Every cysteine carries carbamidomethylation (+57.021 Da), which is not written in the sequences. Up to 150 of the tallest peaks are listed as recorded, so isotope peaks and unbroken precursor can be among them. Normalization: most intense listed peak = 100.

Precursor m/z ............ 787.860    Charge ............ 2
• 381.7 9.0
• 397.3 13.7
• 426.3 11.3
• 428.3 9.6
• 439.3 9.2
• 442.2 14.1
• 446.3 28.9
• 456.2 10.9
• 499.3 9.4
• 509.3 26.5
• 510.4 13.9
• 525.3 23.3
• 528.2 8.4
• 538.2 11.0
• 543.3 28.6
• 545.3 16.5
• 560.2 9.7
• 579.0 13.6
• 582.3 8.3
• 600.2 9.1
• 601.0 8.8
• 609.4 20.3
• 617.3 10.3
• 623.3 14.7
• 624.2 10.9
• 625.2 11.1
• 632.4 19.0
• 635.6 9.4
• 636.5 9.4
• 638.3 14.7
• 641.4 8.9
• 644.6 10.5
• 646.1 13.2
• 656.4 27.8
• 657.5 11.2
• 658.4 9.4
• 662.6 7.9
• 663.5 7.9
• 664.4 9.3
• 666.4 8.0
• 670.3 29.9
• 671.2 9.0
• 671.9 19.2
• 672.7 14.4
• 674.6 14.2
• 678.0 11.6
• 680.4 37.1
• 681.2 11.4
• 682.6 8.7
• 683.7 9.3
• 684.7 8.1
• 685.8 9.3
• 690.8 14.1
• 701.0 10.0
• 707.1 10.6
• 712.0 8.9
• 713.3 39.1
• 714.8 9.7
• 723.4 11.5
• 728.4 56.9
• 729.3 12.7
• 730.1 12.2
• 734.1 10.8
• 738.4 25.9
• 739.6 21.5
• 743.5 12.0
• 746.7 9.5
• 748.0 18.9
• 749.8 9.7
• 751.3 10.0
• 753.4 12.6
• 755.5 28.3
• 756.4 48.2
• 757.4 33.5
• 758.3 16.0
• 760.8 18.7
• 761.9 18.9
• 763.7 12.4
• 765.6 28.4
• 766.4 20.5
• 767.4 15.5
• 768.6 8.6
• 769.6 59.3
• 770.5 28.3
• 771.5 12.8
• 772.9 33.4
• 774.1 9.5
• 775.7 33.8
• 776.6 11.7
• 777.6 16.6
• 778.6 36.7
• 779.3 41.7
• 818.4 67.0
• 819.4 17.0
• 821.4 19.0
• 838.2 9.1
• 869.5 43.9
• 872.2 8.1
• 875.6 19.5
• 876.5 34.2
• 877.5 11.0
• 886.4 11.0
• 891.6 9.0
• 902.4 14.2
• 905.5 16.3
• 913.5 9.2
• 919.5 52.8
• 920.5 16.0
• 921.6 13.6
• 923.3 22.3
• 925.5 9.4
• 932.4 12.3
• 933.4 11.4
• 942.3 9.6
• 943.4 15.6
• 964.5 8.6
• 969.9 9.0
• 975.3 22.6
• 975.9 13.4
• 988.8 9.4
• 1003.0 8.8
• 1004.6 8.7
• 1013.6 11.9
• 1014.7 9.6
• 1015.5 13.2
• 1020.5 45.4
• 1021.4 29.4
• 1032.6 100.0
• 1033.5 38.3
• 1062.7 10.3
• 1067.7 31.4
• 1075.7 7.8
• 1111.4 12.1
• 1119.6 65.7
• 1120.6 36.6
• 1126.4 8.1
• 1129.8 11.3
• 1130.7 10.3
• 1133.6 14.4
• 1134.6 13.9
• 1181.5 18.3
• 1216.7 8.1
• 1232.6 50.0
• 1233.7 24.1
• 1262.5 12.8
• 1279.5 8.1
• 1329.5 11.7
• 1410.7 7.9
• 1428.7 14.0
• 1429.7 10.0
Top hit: NPTETVNYLSAHDN
Confidence: 98%
Lower-ranked matches: nothing close
Mods: none | Elemental formula: C66H99N19O26 | Monoisotopic mass: 1573.7009 Da | Matched intensity: 21% | Backbone bonds with an ion: 5 of 13 | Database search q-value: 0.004 | Measured neutral mass: 1573.705 Da
Labelled peaks: y9 1032.6, b10 1119.6, b8 919.5, b7 756.4, prec-18(2+) 779.3, y9 M+1 1033.5, b10 M+1 1120.6, y5 or b5 543.3, y6 656.4, b7-18 738.4, b5-18 or y5-18 525.3, y7 819.4, b8 M+1 920.5, y6-18 638.3, y10 1133.6, y6 M+1 657.5, y4 456.2, y4-17 439.3

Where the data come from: In terms of species, the sample is from Ceratopteris richardii. Sample conditions: run type: fraction series; material: frond extract; extract: native extract, size exclusion chromatography. The proteins were cleaved with trypsin. Note that the instrument was Orbitrap Fusion. Fragment masses are of low resolution, good to about 0.5 m/z.